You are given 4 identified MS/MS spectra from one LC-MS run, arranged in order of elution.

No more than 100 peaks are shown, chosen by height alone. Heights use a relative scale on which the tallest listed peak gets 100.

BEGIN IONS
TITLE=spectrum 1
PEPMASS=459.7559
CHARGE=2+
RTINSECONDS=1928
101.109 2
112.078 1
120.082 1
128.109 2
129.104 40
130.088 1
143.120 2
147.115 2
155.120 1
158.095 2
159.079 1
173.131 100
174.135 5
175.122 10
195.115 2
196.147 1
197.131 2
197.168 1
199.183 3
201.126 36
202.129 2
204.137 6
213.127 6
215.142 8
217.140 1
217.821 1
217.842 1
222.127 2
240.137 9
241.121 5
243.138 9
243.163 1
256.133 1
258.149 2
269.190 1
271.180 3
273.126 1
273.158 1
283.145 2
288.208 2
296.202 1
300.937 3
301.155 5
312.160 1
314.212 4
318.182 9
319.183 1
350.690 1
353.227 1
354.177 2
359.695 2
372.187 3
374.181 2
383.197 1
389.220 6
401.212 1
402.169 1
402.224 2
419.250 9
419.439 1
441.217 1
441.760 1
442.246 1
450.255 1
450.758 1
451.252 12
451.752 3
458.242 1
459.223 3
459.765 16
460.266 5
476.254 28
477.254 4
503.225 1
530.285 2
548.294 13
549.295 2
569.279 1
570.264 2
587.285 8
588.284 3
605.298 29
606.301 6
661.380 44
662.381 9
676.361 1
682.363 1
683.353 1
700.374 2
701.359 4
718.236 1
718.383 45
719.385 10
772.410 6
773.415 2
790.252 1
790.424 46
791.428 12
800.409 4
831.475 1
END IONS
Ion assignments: 147.12 [y1 +K], 204.14 [y2 +G], 318.18 [y3 +N], 389.22 [y4 +A], 195.12 [y4^2+], 476.25 [y5 +S], 605.30 [y6 +E], 718.38 [y7 +L], 359.70 [y7^2+], 831.48 [y8 +L], 201.13 [b2 +SL], 314.21 [b3 +L], 530.29 [b5 +ES], 129.10 [y1-H2O], 130.09 [y1-NH3], 301.16 [y3-NH3], 587.29 [y6-H2O], 700.37 [y7-H2O], 701.36 [y7-NH3], 350.69 [y7-H2O^2+], 296.20 [b3-H2O], 173.13 [a2], 159.08 [internal-SA], 215.14 [internal-LE-CO], 243.14 [internal-LE], 402.17 [internal-ESAN], 101.11 [immonium K], 174.14 [a2 isotope], 202.13 [b2 isotope], 319.18 [y3 isotope], 477.25 [y5 isotope], 588.28 [y6-H2O isotope], 606.30 [y6 isotope], 719.39 [y7 isotope]
Assignment: SLLESANGK
P(correct): 0.99
Formula: C38H67N11O15 | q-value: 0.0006 | From protein: Phosphoglycerate kinase (pgk, A0A5F0N648) | Protein's organism: Carnobacterium divergens

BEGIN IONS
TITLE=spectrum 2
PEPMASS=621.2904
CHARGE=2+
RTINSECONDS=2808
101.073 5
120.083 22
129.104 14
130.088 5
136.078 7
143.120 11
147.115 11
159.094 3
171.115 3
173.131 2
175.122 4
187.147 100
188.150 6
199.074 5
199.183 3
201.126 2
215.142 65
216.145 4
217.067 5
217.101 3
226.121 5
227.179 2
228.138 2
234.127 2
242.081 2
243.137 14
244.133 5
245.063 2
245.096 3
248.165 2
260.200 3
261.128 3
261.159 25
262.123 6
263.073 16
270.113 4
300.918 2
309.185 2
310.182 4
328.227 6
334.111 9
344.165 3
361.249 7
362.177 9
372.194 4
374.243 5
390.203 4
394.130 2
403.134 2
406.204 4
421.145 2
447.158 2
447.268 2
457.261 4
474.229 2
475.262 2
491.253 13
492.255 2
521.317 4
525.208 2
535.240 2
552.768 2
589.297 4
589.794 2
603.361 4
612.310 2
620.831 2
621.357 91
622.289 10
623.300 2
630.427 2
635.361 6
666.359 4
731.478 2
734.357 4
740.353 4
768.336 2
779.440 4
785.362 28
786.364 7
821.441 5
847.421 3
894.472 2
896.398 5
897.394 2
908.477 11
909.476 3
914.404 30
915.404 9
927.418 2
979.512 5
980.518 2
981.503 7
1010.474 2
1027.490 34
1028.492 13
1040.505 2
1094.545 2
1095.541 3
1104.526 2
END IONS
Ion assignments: 147.12 [y1 +K], 261.16 [y2 +N], 374.24 [y3 +I], 521.32 [y4 +F], 635.36 [y5 +N], 821.44 [y6 +W], 908.48 [y7 +S], 979.51 [y8 +A], 1094.55 [y9 +D], 263.07 [b2 +M[+15.9949]D], 334.11 [b3 +A], 421.15 [b4 +S], 129.10 [y1-H2O], 130.09 [y1-NH3], 244.13 [y2-NH3], 199.07 [b2-CH4SO], 245.06 [b2-H2O], 270.11 [b3-CH4SO], 403.13 [b4-H2O], 589.30 [precursor-CH4SO^2+], 535.24 [internal-SWNF], 120.08 [immonium F], 159.09 [immonium W], 589.79 [precursor-CH4SO^2+ isotope], 909.48 [y7 isotope], 980.52 [y8 isotope]
Assignment: M[+15.9949]DASWNFINK
P(correct): 0.90
Formula: C55H80N14O17S | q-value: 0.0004 | From protein: Valine--tRNA ligase (valS, A0AAW8RCY7) | Protein's organism: Carnobacterium divergens
Looks chimeric with: FNSDINLEYK (2+), giving 262.12 [b2], 310.18 [y2], 666.36 [y5], 779.44 [y6], 894.47 [y7], 981.50 [y8], 1095.54 [y9]

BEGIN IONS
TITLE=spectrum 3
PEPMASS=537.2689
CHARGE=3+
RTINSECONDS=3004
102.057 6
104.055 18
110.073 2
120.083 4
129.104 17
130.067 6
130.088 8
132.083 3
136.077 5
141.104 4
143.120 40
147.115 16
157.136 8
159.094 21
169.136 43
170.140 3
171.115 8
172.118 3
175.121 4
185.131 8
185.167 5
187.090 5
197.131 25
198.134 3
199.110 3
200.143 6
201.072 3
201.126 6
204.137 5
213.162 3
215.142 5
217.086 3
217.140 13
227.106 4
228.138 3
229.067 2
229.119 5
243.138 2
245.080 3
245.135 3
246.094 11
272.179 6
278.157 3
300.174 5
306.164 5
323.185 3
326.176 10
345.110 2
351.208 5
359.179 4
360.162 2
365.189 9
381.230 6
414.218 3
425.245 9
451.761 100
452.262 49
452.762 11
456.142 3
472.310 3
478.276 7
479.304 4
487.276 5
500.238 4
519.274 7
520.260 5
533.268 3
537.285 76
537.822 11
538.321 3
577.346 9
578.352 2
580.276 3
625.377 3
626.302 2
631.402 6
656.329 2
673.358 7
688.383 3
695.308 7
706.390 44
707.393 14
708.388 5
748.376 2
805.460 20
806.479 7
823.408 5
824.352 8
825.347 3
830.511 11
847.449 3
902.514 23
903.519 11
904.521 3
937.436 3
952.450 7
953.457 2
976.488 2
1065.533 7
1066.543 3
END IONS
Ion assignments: 147.12 [y1 +K], 479.30 [y4 +FGK], 823.41 [y7 +DND], 952.45 [y8 +E], 1065.53 [y9 +L], 533.27 [y9^2+], 246.09 [b2 +MN], 359.18 [b3 +L], 129.10 [y1-H2O], 130.09 [y1-NH3], 229.07 [b2-NH3], 102.06 [immonium E], 104.06 [immonium M], 120.08 [immonium F], 159.09 [immonium W], 953.46 [y8 isotope], 1066.54 [y9 isotope]
Assignment: MNLWLEDNDFGKK
P(correct): 0.98
Formula: C72H108N18O22S | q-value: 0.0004 | From protein: Leucine--tRNA ligase (leuS, A0AAW8RHJ0) | Protein's organism: Carnobacterium divergens
Looks chimeric with: GIPVEVISMK (2+), giving 171.12 [b2], 278.16 [y2], 365.19 [y3], 478.28 [y4], 577.35 [y5], 706.39 [y6], 805.46 [y7], 902.51 [y8]

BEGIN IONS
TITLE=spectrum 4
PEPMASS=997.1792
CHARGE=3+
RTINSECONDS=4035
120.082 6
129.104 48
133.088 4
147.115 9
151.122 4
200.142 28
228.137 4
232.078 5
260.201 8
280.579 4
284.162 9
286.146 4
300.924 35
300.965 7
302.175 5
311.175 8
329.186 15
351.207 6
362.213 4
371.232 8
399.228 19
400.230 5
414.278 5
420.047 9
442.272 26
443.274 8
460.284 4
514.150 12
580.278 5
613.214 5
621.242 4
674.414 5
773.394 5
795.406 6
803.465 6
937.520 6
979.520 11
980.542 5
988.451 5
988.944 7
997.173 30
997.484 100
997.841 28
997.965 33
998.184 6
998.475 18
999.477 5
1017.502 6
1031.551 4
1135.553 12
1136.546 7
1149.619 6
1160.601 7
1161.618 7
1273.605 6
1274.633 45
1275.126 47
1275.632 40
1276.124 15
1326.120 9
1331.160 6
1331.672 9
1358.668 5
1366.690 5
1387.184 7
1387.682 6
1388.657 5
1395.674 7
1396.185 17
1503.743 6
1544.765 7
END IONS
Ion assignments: 147.12 [y1 +K], 260.20 [y2 +L], 460.28 [y4 +AE], 674.41 [y6 +TL], 803.47 [y7 +E], 1503.74 [y13], 1274.63 [y22^2+], 1331.16 [y23^2+ +L], 200.14 [b2 +AK], 329.19 [b3 +E], 442.27 [b4 +L], 1358.67 [b12], 129.10 [y1-H2O], 371.23 [y3-H2O], 1387.18 [y24-NH3^2+], 311.18 [b3-H2O], 414.28 [a4], 997.17 [precursor^3+], 120.08 [immonium F], 443.27 [b4 isotope], 1275.13 [y22^2+ isotope], 1275.63 [y22^2+ 2nd isotope], 1276.12 [y22^2+ 3rd isotope], 1331.67 [y23^2+ isotope], 1387.68 [y24-NH3^2+ isotope]
Assignment: AKELPELDDEFAKDIDEEVETLAELK
P(correct): 0.90
Formula: C131H209N29O50 | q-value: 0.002 | From protein: Trigger factor (tig, A0A4R9CHU2) | Protein's organism: Carnobacterium divergens

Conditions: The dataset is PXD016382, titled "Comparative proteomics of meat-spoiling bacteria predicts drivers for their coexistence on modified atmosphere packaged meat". Recorded for this sample: material: bacterial cells; medium: meat simulation medium; time: exponential growth phase. Protease used: trypsin. Precursors were fragmented using HCD; instrument: Q Exactive HF-X.